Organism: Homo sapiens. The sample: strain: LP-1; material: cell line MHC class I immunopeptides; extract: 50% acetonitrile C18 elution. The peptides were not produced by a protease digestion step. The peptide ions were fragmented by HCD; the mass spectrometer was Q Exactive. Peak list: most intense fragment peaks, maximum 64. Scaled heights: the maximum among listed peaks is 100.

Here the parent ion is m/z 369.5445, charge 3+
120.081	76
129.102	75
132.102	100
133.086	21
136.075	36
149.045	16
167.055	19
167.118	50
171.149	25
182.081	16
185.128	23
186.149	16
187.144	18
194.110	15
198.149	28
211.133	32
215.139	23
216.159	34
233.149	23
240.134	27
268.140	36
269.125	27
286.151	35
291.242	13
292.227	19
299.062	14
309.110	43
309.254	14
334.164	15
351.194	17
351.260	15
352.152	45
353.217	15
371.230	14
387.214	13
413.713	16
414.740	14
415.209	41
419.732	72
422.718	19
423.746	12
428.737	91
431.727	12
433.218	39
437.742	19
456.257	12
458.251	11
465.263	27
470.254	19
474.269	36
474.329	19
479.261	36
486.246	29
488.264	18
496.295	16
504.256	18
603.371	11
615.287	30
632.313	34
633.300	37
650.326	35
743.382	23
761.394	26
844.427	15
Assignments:
- y1 +L, 132.102
- y2 +T, 233.149
- y4 +KL, 474.329
- y5 +E, 603.371
- b2 +ER, 286.151
- b3 +F, 433.218
- b4 +A, 504.256
- b5 +E, 633.300
- b6 +K, 761.394
- b7^2 +L, 437.742
- b8^2 +T, 488.264
- y2-18, 215.139
- b2-18, 268.140
- b2-17, 269.125
- b3-18, 415.209
- b4-18, 486.246
- b5-18, 615.287
- b6-18, 743.382
- b7-18^2, 428.737
- b8-18^2, 479.261
- int EKL-18, 353.217
- int EKL, 371.230
- Imm-F, 120.081
Best match: ERFAEKLTL (confidence 99%)
Mods: none
Molecular formula: C50H83N13O15
Calculated mass: 1105.6132 Da
Share of listed intensity explained: 44%
Protein match: Protein BTG3 (BTG3, Q14201)
Observed mass: 1105.612 Da
Order not fixed by the main ion series: E1-R2